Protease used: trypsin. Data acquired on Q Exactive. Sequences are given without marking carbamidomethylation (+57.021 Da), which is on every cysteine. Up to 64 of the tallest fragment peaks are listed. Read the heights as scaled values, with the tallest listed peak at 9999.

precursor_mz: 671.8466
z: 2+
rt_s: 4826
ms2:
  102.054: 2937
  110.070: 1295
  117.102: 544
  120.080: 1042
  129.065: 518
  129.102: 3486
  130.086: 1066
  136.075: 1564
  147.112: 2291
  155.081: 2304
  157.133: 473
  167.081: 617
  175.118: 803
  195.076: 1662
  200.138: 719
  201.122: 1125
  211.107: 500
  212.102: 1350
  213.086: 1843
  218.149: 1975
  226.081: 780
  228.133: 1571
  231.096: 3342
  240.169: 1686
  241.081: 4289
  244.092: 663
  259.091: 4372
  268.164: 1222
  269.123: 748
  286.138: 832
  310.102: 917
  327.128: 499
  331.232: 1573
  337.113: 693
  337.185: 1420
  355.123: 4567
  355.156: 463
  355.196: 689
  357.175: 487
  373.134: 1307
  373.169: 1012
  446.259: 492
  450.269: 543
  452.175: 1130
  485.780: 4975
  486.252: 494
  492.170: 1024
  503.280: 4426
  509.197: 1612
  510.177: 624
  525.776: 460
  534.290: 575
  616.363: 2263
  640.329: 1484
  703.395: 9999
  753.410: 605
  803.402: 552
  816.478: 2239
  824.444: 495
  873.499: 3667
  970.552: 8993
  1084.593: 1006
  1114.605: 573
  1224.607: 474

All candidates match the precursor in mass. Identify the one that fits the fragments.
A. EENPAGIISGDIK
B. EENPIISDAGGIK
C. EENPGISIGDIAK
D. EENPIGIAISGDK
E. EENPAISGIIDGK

EENPGISIGDIAK (C).

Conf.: 99%
Peak labels: 102.054 a1, 129.102 y1-H2O, 130.086 y1-NH3, 147.112 y1, 155.081 internal PG, 200.138 y2-H2O, 201.122 y2-NH3, 212.102 internal NP, 218.149 y2, 226.081 internal EN-H2O, 231.096 a2, 241.081 b2-H2O, 244.092 internal EN, 259.091 b2, 268.164 internal PGI, 269.123 internal NPG, 286.138 internal IGD, 331.232 y3, 355.123 b3-H2O, 355.196 internal PGIS, 357.175 internal GDIA, 373.134 b3, 373.169 internal SIGD, 446.259 y4, 452.175 b4-H2O, 485.780 y10^2, 486.252 y5-NH3, 503.280 y5, 509.197 b5-H2O, 510.177 b5-NH3, 534.290 y11-NH3^2, 616.363 y6, 703.395 y7, 816.478 y8, 873.499 y9, 970.552 y10, 1084.593 y11